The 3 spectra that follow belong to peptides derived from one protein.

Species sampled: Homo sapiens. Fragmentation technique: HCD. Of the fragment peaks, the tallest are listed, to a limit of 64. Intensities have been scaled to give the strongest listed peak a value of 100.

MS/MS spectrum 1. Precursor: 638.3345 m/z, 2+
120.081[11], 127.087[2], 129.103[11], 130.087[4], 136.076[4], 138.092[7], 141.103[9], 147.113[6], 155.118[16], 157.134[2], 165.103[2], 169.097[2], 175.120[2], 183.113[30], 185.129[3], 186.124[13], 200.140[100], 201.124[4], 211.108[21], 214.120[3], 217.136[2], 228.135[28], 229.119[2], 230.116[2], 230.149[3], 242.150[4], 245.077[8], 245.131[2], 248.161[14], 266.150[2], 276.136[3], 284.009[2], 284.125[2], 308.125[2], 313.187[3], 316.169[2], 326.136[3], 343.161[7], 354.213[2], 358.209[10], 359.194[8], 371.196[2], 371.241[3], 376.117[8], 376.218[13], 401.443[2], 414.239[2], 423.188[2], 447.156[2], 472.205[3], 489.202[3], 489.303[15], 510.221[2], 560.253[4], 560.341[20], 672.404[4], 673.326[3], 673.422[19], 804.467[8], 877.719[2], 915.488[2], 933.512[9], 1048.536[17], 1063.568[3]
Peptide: NLDEMIALQTK
Certainty: 0.99
Peak labels:
- a2, 200.140
- b2, 228.135
- b2-17, 211.108
- y5, 560.341
- y6, 673.422
- y9, 1048.536
- y4, 489.303
- y2, 248.161
- y3, 376.218
- y1-18, 129.103
- y3-18, 358.209
- y8, 933.512
- y3-17, 359.194
- int DE, 245.077
- int DEM, 376.117
- y7, 804.467
- b3, 343.161
- y1, 147.113
- int LQ, 242.150
- y1-17, 130.087
- int LD-28, 201.124
- b3-17, 326.136
- y2-18, 230.149
- int LDEM, 489.202
- b4, 472.205
- int IA, 185.129
- int ALQ, 313.187
- int LD, 229.119
- int MI-28, 217.136
- int IA-28, 157.134
- int QT, 230.116
- int MIA, 316.169
- int MI, 245.131

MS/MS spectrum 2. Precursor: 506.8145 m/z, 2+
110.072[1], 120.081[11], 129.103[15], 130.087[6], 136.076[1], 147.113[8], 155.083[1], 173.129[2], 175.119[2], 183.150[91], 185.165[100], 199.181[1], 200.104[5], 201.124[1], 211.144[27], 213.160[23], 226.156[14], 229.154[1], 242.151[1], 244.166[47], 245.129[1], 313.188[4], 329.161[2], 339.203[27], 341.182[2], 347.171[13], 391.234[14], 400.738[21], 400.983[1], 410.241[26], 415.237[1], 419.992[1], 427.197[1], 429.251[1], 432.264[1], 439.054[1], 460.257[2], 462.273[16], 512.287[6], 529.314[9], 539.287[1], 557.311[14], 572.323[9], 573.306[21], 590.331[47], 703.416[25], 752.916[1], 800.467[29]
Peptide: VLPIQAFPK
Certainty: 0.99
Peak labels:
- a2, 185.165
- int LP-28, 183.150
- y2, 244.166
- y5, 590.331
- y7, 800.467
- int PIQ, 339.203
- int LP, 211.144
- int PIQA, 410.241
- y6, 703.416
- b2, 213.160
- y5-17, 573.306
- y7^2, 400.738
- y4, 462.273
- y1-18, 129.103
- y2-18, 226.156
- int PIQAF, 557.311
- y3, 391.234
- int QAF, 347.171
- immonium F, 120.081
- y1, 147.113
- y1-17, 130.087
- int QA, 200.104
- int IQA, 313.188
- int IQAF, 460.257
- int IQ, 242.151
- int FP, 245.129

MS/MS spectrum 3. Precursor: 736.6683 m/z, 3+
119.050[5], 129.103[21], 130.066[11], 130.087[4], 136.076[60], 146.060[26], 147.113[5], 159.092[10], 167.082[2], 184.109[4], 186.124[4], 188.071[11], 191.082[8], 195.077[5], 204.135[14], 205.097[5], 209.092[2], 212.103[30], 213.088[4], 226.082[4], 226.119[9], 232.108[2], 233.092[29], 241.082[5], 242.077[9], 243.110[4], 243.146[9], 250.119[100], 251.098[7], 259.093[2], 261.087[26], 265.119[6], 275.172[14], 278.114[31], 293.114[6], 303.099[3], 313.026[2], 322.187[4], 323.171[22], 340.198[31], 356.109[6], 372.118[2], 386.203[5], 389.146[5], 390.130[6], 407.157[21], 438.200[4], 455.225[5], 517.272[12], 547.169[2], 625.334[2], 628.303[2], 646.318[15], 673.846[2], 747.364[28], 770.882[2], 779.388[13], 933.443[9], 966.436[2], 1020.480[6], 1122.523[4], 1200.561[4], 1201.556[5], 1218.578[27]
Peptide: NYEEDPNKPTSWTENQAGK
Certainty: 0.99
Peak labels:
- a2, 250.119
- immonium Y, 136.076
- int PNK, 340.198
- b2, 278.114
- int PN, 212.103
- y7, 747.364
- y11, 1218.578
- b2-17, 261.087
- y1-18, 129.103
- b3, 407.157
- y6, 646.318
- y2, 204.135
- y3, 275.172
- y14^2, 779.388
- y5, 517.272
- immonium W, 159.092
- y8, 933.443
- int NK, 243.146
- b3-17, 390.130
- int YE, 293.114
- y9, 1020.480
- int YE-28, 265.119
- y1, 147.113
- int EE-18, 241.082
- int DPNK, 455.225
- y4-17, 386.203
- y11-17, 1201.556
- b3-18, 389.146
- int DP, 213.088
- int NQ, 243.110
- y11-18, 1200.561
- y1-17, 130.087
- y2-18, 186.124
- int PN-28, 184.109
- int PNKPTS, 625.334
- y12^2, 673.846
- y6-18, 628.303
- y14-17^2, 770.882
- int EE, 259.093

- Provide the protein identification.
  Secretogranin-3 (SCG3, Q8WXD2).

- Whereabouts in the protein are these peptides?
  VLPIQAFPK (14-22), NYEEDPNKPTSWTENQAGK (207-225), NLDEMIALQTK (330-340).

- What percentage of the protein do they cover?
  Coverage = 39/468 residues = 8%.